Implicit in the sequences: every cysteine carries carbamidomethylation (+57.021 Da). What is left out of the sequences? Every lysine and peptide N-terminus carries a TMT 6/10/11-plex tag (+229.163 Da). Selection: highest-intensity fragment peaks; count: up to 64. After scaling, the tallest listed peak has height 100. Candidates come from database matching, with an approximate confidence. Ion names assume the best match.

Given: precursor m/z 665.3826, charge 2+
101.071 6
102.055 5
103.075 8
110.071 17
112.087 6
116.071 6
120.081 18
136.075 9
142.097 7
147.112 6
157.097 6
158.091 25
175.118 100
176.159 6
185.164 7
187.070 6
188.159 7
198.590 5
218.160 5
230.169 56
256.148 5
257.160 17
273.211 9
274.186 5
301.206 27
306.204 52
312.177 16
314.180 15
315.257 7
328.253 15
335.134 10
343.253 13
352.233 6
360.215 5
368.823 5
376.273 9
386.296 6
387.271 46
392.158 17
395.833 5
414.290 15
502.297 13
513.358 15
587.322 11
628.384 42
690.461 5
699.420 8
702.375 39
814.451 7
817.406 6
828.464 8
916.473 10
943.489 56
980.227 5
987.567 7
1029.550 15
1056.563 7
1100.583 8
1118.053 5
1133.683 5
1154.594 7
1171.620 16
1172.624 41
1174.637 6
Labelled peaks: 175.118 -> y1; 274.186 -> y2; 387.271 -> y3; 502.297 -> y4; 702.375 -> y6; 817.406 -> y7; 916.473 -> y8; 1029.550 -> y9; 301.206 -> b1; 414.290 -> b2; 513.358 -> b3; 628.384 -> b4; 699.420 -> b5; 828.464 -> b6; 943.489 -> b7; 158.091 -> y1-NH3; 257.160 -> y2-NH3; 273.211 -> a1; 386.296 -> a2; 187.070 -> DA internal; 102.055 -> Imm-E; 112.087 -> Imm-R-NH3; 230.169 -> cleaved tag
Peptide call: ALVDAEDIVR
Certainty: firm, 99%
Other contenders: -
Formula: C55[13C]4H101N14[15N]O19 | Calculated mass: 1328.7503 Da | Error: +0.3 ppm | Bonds covered: 9 of 9 | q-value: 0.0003 | Protein: Uncharacterized protein (NEMVEDRAFT_v1g223943, A7T8V9) | Protein's organism: Nematostella vectensis | Measured neutral mass: 1328.751 Da | Order not fixed by the main ion series: none

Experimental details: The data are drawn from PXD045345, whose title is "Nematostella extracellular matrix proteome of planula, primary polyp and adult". Species of origin: Nematostella vectensis. Cleaved with trypsin. The instrument in this experiment was Q Exactive.